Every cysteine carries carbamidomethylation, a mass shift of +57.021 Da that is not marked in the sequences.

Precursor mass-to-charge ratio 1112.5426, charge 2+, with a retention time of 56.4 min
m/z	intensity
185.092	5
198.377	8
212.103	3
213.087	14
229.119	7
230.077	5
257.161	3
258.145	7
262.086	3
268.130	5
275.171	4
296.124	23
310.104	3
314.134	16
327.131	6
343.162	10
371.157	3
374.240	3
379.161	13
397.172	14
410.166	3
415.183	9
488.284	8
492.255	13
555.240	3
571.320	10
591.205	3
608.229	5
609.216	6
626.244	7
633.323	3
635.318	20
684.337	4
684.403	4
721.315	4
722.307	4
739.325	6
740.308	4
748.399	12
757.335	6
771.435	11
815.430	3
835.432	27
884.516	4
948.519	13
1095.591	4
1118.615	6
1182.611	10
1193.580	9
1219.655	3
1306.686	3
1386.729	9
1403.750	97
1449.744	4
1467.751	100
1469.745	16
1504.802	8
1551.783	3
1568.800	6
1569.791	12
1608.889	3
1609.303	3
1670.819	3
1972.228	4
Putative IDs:
* IDNPDTTPSTSFLSIM[Oxidation]NVQK (firm)
PTMs: oxidation on M16
Elemental formula: C95H154N24O35S
Precursor error: -1.0 ppm
Explained intensity: 75%
Backbone bonds with an ion: 14 of 19
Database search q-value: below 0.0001
Measured neutral mass: 2223.071 Da
Ions assigned:
m/z 185.092: internal PS
m/z 212.103: internal NP
m/z 213.087: internal PD
m/z 229.119: b2+
m/z 230.077: internal DN
m/z 257.161: y2-H2O+
m/z 258.145: y2-NH3+
m/z 262.086: internal M[Oxidation]N
m/z 275.171: y2+
m/z 296.124: internal PDT-H2O
m/z 314.134: internal PDT
m/z 327.131: internal DNP
m/z 343.162: b3+
m/z 374.240: y3+
m/z 415.183: internal PDTT
m/z 488.284: y4+
m/z 555.240: b5+
m/z 571.320: y5-CH4SO+
m/z 633.323: internal PSTSFL
m/z 635.318: y5+
m/z 684.403: y6-CH4SO+
m/z 739.325: b7-H2O+
m/z 740.308: b7-NH3+
m/z 748.399: y6+
m/z 757.335: b7+
m/z 771.435: y7-CH4SO+
m/z 835.432: y7+
m/z 884.516: y8-CH4SO+
m/z 948.519: y8+
m/z 1095.591: y9+
m/z 1118.615: y10-CH4SO+
m/z 1182.611: y10+
m/z 1403.750: y13-CH4SO+
m/z 1449.744: y13-H2O+
m/z 1467.751: y13+
m/z 1504.802: y14-CH4SO+
m/z 1551.783: y14-NH3+
m/z 1568.800: y14+

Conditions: Organism: Schistosoma mansoni. Sample conditions: material: esophageal fragment; time: adult, 45 days after mouse infection. Digestion protease: trypsin.